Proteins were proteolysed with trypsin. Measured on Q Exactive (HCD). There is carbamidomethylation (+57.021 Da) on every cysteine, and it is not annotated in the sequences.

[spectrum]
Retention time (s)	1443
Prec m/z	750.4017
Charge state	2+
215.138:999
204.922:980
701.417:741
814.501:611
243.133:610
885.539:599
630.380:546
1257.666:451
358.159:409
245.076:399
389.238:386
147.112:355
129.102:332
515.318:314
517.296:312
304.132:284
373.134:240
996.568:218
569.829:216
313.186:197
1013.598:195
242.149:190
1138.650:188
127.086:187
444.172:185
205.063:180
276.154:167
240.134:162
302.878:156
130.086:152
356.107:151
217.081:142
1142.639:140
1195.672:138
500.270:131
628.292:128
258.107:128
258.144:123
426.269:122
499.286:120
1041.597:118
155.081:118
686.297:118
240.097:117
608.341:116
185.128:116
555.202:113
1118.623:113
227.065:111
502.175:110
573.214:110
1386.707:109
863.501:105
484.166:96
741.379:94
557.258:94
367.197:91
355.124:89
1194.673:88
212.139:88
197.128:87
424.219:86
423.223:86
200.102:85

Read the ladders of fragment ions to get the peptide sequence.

From precursor m/z 750.4017 and charge 2+, the neutral mass comes to 1498.789 Da.

Reading from the C-terminal end, the y series starts at water plus a proton (19.018):
y1 147.112: +128.094 = K
y2 276.154: +129.042 = a gap consistent with E
y3 389.238: +113.084 = L/I
y4 517.296: +128.058 = Q
y5 630.380: +113.084 = L/I
y6 701.417: +71.037 = A
y7 814.501: +113.084 = L/I
y8 885.539: +71.038 = A
y9 1013.598: +128.059 = Q
y10 1142.639: +129.041 = E
y11 1257.666: +115.027 = D
y12 1386.707: +129.041 = E
Gap between the last y ion and the whole peptide (MH+): 113.09 = L/I

b series read N-terminus first; origin at a proton (1.007):
b2 243.133: +242.126 = a gap that may be E + L/I, or K + N (this step gives no order)
b3 358.159: +115.026 = D
b ion 686.297: +328.138 = an open gap

That gives LEDEQALALQL[129.042]K; these steps do not settle the rest. I and L are not distinguished.

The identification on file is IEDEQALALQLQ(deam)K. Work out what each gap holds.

129.042 = Q(deam) (calculated 129.043)
The whole peptide comes to 1498.788 Da, against 1498.789 measured.

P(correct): 0.99
Peaks accounted for:
129.102: y1-H2O
130.086: y1-NH3
147.112: y1
185.128: int. AL
200.102: int. QA
215.138: a2
217.081: int. ED-CO
227.065: int. ED-H2O
240.097: int. EQ-H2O
242.149: int. LQ
243.133: b2
245.076: int. ED
258.107: int. EQ
258.144: y2-H2O
276.154: y2
313.186: int. QAL
355.124: int. DEQ-H2O
358.159: b3
373.134: int. DEQ
389.238: y3
426.269: int. LALQ
444.172: int. DEQA
499.286: y4-H2O
500.270: y4-NH3
502.175: int. EDEQ
517.296: y4
630.380: y5
686.297: b6
701.417: y6
814.501: y7
885.539: y8
996.568: y9-NH3
1013.598: y9
1142.639: y10
1257.666: y11
1386.707: y12